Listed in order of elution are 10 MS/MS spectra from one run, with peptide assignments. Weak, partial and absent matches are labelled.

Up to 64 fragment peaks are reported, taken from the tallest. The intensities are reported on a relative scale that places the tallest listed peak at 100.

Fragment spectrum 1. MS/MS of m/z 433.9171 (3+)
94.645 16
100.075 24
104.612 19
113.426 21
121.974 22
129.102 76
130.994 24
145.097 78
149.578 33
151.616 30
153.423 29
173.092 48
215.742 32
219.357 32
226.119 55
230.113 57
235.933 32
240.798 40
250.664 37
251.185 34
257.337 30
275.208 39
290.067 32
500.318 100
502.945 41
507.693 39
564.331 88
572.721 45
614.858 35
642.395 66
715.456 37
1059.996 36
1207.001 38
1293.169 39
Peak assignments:
275.21 → y2 +KK
500.32 → y4 +PQ
250.66 → y4++
642.40 → y6 +AA
564.33 → y10++
614.86 → y11++ +T
173.09 → b2 +AT
129.10 → y1-H2O
145.10 → a2
What it could be: {"ATTQQKAAPQKK": "90%"}
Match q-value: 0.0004
Neutral mass: 1298.729 Da
Residues whose order the peaks leave open: T3-K6, P9-Q10

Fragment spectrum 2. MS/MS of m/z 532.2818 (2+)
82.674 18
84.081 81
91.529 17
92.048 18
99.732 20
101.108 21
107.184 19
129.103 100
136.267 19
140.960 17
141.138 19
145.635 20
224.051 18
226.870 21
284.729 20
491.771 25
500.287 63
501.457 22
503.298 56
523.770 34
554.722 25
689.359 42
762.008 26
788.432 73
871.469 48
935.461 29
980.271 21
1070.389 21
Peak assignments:
503.30 → y4
689.36 → y6 +AD
788.43 → y7 +V
935.46 → y8 +M(+15.99)
871.47 → y8-CH4SO
101.11 → a1
500.29 → precursor-CH4SO++
523.77 → precursor-NH3++
84.08 → immonium K-NH3
What it could be: {"KM(+15.99)VADLNTR": "99%"}
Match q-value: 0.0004
Neutral mass: 1062.549 Da
Residues whose order the peaks leave open: A4-D5, L6-R9

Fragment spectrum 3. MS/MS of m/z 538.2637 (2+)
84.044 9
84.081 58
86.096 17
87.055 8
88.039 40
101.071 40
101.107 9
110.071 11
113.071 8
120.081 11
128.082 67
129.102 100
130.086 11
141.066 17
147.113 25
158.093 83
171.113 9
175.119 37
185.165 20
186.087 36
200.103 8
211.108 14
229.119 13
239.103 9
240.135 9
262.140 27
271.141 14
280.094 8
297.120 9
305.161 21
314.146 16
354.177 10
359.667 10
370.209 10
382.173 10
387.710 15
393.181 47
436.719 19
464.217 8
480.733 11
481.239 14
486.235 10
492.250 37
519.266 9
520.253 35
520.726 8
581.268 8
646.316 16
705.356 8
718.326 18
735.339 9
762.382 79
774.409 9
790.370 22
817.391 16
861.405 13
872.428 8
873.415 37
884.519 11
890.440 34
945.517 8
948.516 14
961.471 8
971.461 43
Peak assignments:
147.11 → y1 +K
262.14 → y2 +D
393.18 → y3 +M
492.25 → y4 +V
705.36 → y6 +NV
762.38 → y7 +G
890.44 → y8 +Q
961.47 → y9 +A
481.24 → y9++
186.09 → b2 +NA
314.15 → b3 +Q
129.10 → y1-H2O
130.09 → y1-NH3
872.43 → y8-H2O
873.42 → y8-NH3
436.72 → y8-H2O++
297.12 → b3-NH3
87.06 → a1
158.09 → a2
271.14 → int(GNV)
370.21 → int(GNVV)
84.04 → immonium Q-NH3
84.08 → immonium K-NH3
88.04 → immonium D
101.07 → immonium Q
101.11 → immonium K
What it could be: {"NAQGNVVMDK": "99%"}
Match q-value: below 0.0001
Neutral mass: 1074.513 Da
Residues whose order the peaks leave open: N5-V6

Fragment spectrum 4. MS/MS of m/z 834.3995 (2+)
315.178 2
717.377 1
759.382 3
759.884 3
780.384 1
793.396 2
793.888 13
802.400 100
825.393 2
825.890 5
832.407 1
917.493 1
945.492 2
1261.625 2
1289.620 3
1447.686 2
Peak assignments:
832.41 → b9
945.49 → b10 +I
1289.62 → b14
315.18 → y3-CH4SO
1447.69 → y16-CH4SO
917.49 → a10
1261.63 → a14
802.40 → precursor-CH4SO++
825.39 → precursor-H2O++
825.89 → precursor-NH3++
What it could be: {"RGGAAANFSITGGEM(+15.99)GR": "60%", "something unlisted": "40%"}
Neutral mass: 1666.784 Da

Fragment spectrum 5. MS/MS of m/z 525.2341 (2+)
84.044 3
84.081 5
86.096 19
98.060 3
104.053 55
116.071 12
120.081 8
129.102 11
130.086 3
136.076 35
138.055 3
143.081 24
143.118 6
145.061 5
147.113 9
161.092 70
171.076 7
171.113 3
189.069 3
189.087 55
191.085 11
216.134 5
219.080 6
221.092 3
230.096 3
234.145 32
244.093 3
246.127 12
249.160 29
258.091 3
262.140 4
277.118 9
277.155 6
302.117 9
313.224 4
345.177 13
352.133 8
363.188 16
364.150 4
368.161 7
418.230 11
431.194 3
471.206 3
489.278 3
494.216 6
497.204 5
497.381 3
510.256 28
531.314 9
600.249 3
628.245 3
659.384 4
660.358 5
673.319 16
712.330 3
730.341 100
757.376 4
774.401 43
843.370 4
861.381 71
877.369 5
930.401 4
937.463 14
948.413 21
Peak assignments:
147.11 → y1 +K
234.15 → y2 +S
363.19 → y3 +E
510.26 → y4 +F
673.32 → y5 +Y
730.34 → y6 +G
861.38 → y7 +M
431.19 → y7++
948.41 → y8 +S
189.09 → b2 +TS
129.10 → y1-H2O
130.09 → y1-NH3
216.13 → y2-H2O
345.18 → y3-H2O
712.33 → y6-H2O
843.37 → y7-H2O
930.40 → y8-H2O
171.08 → b2-H2O
302.12 → b3-H2O
161.09 → a2
189.07 → int(MG)
191.09 → int(SM-CO)
219.08 → int(SM)
221.09 → int(GY)
277.12 → int(FE)
352.13 → int(MGY)
364.15 → int(FES)
368.16 → int(GYF)
497.20 → int(GYFE)
84.04 → immonium E-H2O
84.08 → immonium K-NH3
104.05 → immonium M
120.08 → immonium F
136.08 → immonium Y
What it could be: {"TSMGYFESK": "99%"}
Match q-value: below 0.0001
Neutral mass: 1048.454 Da
Residues whose order the peaks leave open: none

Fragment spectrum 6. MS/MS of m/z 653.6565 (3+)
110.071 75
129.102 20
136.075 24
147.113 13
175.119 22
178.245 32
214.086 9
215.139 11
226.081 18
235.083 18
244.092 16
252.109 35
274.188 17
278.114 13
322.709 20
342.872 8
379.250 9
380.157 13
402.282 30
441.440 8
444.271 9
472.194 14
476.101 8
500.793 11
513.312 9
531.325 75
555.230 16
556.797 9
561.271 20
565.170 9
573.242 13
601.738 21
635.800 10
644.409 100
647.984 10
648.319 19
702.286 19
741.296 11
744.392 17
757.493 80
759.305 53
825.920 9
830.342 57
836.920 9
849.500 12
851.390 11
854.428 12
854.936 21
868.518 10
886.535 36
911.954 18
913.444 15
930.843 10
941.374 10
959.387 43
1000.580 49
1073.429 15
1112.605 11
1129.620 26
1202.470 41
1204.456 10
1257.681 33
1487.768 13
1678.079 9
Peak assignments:
175.12 → y1 +R
274.19 → y2 +V
402.28 → y3 +K
531.33 → y4 +E
644.41 → y5 +I
322.71 → y5++
757.49 → y6 +L
379.25 → y6++
886.54 → y7 +E
1000.58 → y8 +N
500.79 → y8++
1129.62 → y9 +E
1257.68 → y11 +GA
1487.77 → y13 +TE
744.39 → y13++
825.92 → y14++ +Y
854.43 → y15++ +G
252.11 → b2 +HN
472.19 → b4 +GY
573.24 → b5 +T
702.29 → b6 +E
759.31 → b7 +G
380.16 → b7++
830.34 → b8 +A
959.39 → b9 +E
1073.43 → b10 +N
1202.47 → b11 +E
601.74 → b11++
513.31 → y4-H2O
868.52 → y7-H2O
556.80 → y9-NH3++
235.08 → b2-NH3
555.23 → b5-H2O
741.30 → b7-H2O
941.37 → b9-H2O
647.98 → precursor-NH3+++
226.08 → int(EN-H2O)
244.09 → int(EN)
110.07 → immonium H
136.08 → immonium Y
648.32 → precursor-NH3+++ M+1
854.94 → y15++ M+1
What it could be: {"HNGYTEGAENELIEKVR": "99%"}
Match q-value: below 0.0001
Neutral mass: 1957.948 Da
Residues whose order the peaks leave open: H1-N2

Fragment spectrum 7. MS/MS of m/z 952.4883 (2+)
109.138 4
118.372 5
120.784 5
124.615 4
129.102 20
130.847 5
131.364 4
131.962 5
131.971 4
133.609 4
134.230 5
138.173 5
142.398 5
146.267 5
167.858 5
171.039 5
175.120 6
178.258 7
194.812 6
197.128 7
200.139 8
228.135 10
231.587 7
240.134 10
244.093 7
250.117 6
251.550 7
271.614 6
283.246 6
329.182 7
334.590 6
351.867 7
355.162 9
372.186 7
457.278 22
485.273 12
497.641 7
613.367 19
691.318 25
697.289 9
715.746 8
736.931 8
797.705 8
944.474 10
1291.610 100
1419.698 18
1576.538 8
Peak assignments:
175.12 → y1 +R
691.32 → y5
1291.61 → y10
1419.70 → y11 +K
372.19 → b3 +KEN
485.27 → b4 +I
613.37 → b5 +K
240.13 → b2-H2O
355.16 → b3-NH3
457.28 → a4
200.14 → int(NI-CO)
228.14 → int(NI)
244.09 → int(EN)
What it could be: {"KENIKPLQFDLENC(+57.02)R": "90%"}
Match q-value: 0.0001
Neutral mass: 1902.962 Da
Residues whose order the peaks leave open: K1-N3, P6-D10, L11-C14

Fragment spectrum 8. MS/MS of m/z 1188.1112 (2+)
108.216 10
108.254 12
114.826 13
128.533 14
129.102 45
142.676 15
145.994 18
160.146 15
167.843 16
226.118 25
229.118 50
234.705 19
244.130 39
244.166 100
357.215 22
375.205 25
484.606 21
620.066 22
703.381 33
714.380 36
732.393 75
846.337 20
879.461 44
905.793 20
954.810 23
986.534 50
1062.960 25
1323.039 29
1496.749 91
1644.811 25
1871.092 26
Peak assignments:
244.17 → y2 +PK
375.21 → y3 +M
703.38 → y7
986.53 → y10 +PSV
1496.75 → y15
229.12 → b2 +DL
732.39 → b6
879.46 → b7 +F
129.10 → y1-H2O
714.38 → b6-H2O
244.13 → int(DK)
357.22 → int(IDK)
What it could be: {"DLIDKFFPNNNAPSVTGAVMPK": "90%"}
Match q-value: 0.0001
Neutral mass: 2374.208 Da
Residues whose order the peaks leave open: D1-L2, I3-F6, P8-A12, P13-V15, T16-V19, P21-K22

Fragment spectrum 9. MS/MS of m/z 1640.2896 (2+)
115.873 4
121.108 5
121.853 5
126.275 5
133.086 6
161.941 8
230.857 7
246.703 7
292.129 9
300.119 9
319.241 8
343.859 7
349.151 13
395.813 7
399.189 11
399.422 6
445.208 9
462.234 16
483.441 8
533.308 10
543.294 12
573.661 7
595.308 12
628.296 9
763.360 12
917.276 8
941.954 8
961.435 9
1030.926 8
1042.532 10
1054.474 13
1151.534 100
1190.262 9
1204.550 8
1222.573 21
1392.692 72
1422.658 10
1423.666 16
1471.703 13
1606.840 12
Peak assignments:
763.36 → y7
1054.47 → y10 +GSF
1151.53 → y11 +P
1222.57 → y12 +A
1422.66 → y14 +EA
292.13 → b2 +QY
349.15 → b3 +G
462.23 → b4 +L
1204.55 → y12-H2O
445.21 → b4-NH3
543.29 → b5-H2O
1042.53 → b10-H2O
300.12 → int(PSD)
399.19 → int(VPSD)
1423.67 → y14 M+1
What it could be: {"QYGLVPSDISGALAEQNIEAAPGSFGEQSNTK selected as M+1": "90%"}
Neutral mass: 3278.565 Da (M+1 peak)
Residues whose order the peaks leave open: Q1-Y2, V5-I18, E19-A20, G23-F25, G26-K32

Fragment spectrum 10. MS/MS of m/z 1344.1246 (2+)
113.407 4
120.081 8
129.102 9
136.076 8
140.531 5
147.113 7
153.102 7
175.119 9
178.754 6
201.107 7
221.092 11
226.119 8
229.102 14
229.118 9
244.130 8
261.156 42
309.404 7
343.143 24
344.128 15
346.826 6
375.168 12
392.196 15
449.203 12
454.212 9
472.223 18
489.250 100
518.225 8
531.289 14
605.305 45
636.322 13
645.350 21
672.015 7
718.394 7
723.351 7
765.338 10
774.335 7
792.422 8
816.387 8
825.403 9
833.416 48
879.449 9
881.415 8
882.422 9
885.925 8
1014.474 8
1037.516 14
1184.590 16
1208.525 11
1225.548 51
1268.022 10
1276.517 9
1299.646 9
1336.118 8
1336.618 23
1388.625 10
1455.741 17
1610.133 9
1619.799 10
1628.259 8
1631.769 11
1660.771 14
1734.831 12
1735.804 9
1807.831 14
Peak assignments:
147.11 → y1 +K
261.16 → y2 +N
392.20 → y3 +M
489.25 → y4 +P
636.32 → y5 +F
723.35 → y6 +S
881.42 → y8 +GT
1299.65 → y12
605.31 → b5
718.39 → b6 +L
833.42 → b7 +D
1225.55 → b10 +NYD
1388.63 → b11 +Y
129.10 → y1-H2O
244.13 → y2-NH3
375.17 → y3-NH3
472.22 → y4-NH3
816.39 → b7-NH3
1208.53 → b10-NH3
765.34 → b13-NH3++
201.11 → int(PM-CO)
221.09 → int(GY)
229.10 → int(PM)
229.12 → int(LD)
343.14 → int(PMN)
449.20 → int(GYLD)
120.08 → immonium F
136.08 → immonium Y
882.42 → y8 M+1
What it could be: {"RGYLDLDNYDYGTLFGTSFPMNK": "99%"}
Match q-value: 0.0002
Neutral mass: 2686.235 Da
Residues whose order the peaks leave open: R1-D5, N8-D10, G12-F15, G16-T17

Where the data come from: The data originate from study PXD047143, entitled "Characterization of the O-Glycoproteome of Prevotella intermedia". The sample analysed here came from Prevotella intermedia ATCC 25611 = DSM 20706. Protease used: trypsin. Which instrument? Orbitrap Fusion Lumos.